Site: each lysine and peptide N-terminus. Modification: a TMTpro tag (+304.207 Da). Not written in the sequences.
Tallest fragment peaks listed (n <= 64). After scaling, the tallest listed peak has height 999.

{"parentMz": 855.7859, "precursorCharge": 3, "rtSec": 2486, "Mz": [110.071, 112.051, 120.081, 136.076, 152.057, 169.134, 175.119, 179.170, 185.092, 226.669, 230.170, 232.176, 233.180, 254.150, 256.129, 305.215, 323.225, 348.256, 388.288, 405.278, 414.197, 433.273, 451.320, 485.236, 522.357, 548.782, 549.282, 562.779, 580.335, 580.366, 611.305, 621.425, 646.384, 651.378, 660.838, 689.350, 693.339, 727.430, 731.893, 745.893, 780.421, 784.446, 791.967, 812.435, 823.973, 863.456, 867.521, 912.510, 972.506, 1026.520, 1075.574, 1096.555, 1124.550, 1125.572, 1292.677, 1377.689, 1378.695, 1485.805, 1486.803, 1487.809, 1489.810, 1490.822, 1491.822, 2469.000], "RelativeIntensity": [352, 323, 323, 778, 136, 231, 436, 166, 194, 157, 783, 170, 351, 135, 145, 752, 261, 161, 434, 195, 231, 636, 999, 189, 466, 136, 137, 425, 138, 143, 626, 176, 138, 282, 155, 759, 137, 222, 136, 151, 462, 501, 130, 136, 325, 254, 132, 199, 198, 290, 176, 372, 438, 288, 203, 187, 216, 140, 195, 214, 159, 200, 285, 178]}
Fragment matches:
451.32 y1
136.08 immonium Y
689.35 b11^2
305.22 tag ion
611.31 b9^2
784.45 y4
1124.55 b8
562.78 b8^2
1096.56 a8
120.08 immonium F
727.43 y3
1378.70 b11+i
912.51 y5
1377.69 b11
1075.57 y6
660.84 b10^2
745.89 b12^2
580.37 y2
254.15 int PVG
Matches:
- RSDSASSEPVGIYQGFEK 0.99
Precursor mass error: -0.4 ppm; Protein: Protein kinase C delta type (PRKCD, Q05655); Location: 301-318; Species: Homo sapiens; Measured neutral mass: 2564.336 Da

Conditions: Organism(s): Homo sapiens. Conditions of this sample: strain: LNCaP; material: nuclear lysate. Digestion of the proteins employed trypsin. The mass spectrometer used was Orbitrap Exploris 480, with HCD as the fragmentation method.